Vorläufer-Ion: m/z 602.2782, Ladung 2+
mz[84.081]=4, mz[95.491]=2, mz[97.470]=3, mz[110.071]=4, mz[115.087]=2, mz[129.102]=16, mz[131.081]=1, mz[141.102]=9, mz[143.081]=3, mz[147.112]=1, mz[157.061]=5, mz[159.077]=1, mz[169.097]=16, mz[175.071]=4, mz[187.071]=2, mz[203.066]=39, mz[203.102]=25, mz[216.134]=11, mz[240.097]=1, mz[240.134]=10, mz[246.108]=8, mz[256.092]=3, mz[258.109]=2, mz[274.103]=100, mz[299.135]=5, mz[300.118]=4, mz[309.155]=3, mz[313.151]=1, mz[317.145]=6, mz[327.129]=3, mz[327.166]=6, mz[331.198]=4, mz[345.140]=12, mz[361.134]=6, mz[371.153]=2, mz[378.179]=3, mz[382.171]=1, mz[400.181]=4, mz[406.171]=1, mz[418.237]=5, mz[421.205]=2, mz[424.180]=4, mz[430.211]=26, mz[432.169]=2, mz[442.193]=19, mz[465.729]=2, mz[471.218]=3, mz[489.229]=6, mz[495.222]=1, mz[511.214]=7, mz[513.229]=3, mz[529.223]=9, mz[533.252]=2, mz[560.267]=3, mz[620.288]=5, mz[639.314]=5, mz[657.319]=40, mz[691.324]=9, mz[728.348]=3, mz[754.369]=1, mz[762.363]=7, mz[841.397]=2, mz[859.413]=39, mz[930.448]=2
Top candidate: SDAAPAASDSKPS, 99%
PTMs: none; Calculated mass: 1202.5415 Da; Explained intensity: 76%; Organism: Mus musculus; Cleavage: one end was not made by the enzyme; Stretches of unproven order: S1-D2, D9-S10, P12-S13
What each peak is: 84.081 [immonium K-NH3] | 115.087 [int. AA-CO] | 131.081 [int. AS-CO] | 141.102 [int. AP-CO] | 143.081 [int. AA] | 159.077 [int. AS] | 169.097 [int. AP] | 175.071 [a2] | 187.071 [int. DA] | 203.066 [b2] | 203.102 [y2] | 216.134 [int. SK] | 240.134 [int. AAP] | 246.108 [a3] | 256.092 [b3-H2O] | 258.109 [int. DAA] | 274.103 [b3] | 317.145 [a4] | 327.129 [b4-H2O] | 327.166 [int. PAAS] | 331.198 [y3] | 345.140 [b4] | 361.134 [int. ASDS] | 421.205 [y9-H2O(2+)] | 424.180 [b5-H2O] | 430.211 [y9(2+)] | 442.193 [b5] | 465.729 [y10(2+)] | 495.222 [b6-H2O] | 513.229 [b6] | 529.223 [int. PAASDS] | 533.252 [y5] | 620.288 [y6] | 691.324 [y7] | 762.363 [y8] | 841.397 [y9-H2O] | 859.413 [y9] | 930.448 [y10]

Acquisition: The biological source of the sample is Mus musculus. Recorded for this sample: genotype: wild type. Peptides were generated by digestion with trypsin. The instrument in this experiment was Q Exactive Plus; ions were fragmented by HCD.